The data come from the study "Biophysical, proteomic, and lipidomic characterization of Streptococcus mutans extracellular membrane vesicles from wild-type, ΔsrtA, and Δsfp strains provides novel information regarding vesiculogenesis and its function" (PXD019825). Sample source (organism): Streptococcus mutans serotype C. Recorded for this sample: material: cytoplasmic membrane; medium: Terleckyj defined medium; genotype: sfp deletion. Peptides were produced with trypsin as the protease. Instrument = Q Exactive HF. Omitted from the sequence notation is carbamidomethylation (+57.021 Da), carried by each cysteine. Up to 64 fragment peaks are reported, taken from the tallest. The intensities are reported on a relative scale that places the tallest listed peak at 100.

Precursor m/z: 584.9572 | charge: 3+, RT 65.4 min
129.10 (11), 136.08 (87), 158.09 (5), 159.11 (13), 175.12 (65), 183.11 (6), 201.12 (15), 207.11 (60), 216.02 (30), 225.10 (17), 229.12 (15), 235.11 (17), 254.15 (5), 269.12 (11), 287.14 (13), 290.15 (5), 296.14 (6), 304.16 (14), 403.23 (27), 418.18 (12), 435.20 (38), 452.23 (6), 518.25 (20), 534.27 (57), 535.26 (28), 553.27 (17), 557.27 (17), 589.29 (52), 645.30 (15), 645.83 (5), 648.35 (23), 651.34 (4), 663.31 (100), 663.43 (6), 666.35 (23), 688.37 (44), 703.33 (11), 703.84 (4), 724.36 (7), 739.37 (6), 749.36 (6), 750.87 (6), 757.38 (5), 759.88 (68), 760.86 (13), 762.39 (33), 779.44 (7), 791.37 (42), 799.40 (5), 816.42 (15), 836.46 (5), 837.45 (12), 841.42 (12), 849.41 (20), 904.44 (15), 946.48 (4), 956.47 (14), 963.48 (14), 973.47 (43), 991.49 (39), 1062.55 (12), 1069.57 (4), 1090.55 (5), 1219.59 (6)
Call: AYLDRGDLSVEVMER [confident]
Molecular formula: C74H121N21O26S; Theoretical neutral mass: 1751.8512 Da; Mass error: -0.8 ppm; Intensity explained: 64%; Cleavages seen: 12 of 14; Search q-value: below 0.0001; From protein: Glucose-1-phosphate thymidylyltransferase (rmlA, P95778); Location: 203-217; Protein's organism: Streptococcus mutans; Order taken from the database: R5-D7
Peak assignments: 136.08 = Y immonium | 158.09 = y1-NH3 | 175.12 = y1 | 183.11 = internal-LS-H2O | 201.12 = internal-LS | 207.11 = a2 | 229.12 = internal-LD | 235.11 = b2 | 287.14 = y2-NH3 | 304.16 = y2 | 418.18 = y3-NH3 | 435.20 = y3 | 534.27 = y4 | 645.30 = y5-H2O | 645.83 = y11++ | 663.31 = y5 | 703.33 = y12++ | 750.87 = y13-H2O++ | 759.88 = y13++ | 762.39 = y6 | 791.37 = b7 | 841.42 = y14++ | 849.41 = y7 | 904.44 = b8 | 963.48 = a9 | 973.47 = b9-H2O | 991.49 = b9 | 1090.55 = b10 | 1219.59 = b11